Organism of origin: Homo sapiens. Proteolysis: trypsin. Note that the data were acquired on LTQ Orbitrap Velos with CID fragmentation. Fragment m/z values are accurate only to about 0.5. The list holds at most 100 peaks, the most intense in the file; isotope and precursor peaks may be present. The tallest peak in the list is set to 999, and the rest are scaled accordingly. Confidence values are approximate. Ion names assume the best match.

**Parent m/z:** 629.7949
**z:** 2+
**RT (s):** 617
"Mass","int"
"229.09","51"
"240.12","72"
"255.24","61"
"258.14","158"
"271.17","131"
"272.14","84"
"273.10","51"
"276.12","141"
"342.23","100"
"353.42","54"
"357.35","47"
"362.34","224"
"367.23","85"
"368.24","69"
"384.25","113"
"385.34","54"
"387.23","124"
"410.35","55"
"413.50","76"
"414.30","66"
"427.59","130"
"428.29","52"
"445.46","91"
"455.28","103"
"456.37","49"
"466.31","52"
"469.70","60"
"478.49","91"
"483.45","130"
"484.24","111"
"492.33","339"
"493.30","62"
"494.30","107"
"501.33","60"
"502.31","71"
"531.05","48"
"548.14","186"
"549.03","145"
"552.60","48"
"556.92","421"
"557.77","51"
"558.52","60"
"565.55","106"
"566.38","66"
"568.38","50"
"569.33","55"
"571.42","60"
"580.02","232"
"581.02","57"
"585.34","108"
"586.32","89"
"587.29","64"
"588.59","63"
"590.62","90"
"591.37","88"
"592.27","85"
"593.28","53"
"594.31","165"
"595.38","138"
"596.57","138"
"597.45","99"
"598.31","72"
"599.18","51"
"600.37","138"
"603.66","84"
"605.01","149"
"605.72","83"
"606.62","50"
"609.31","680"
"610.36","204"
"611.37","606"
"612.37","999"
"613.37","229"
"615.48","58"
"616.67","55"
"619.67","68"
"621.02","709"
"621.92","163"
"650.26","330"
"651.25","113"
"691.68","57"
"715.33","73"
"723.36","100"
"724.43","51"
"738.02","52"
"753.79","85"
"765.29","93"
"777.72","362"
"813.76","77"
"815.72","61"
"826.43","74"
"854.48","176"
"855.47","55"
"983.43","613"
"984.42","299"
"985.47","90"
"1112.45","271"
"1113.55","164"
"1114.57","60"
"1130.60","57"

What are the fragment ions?
276.12 y2 | 650.26 y5 | 765.29 y6 | 357.35 b3 | 494.30 b4 | 609.31 b5 | 723.36 b6 | 362.34 b6++ | 854.48 b7 | 983.43 b8 | 492.33 b8++ | 1112.45 b9 | 556.92 b9++ | 258.14 y2-H2O | 466.31 a4 | 826.43 a7 | 621.02 prec-H2O++ | 610.36 b5 isotope | 651.25 y5 isotope | 724.43 b6 isotope | 855.47 b7 isotope | 984.42 b8 isotope | 1113.55 b9 isotope

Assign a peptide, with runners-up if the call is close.
RLSHDNMEEK (confidence 99%)

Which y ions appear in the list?
y2, y5 and y6.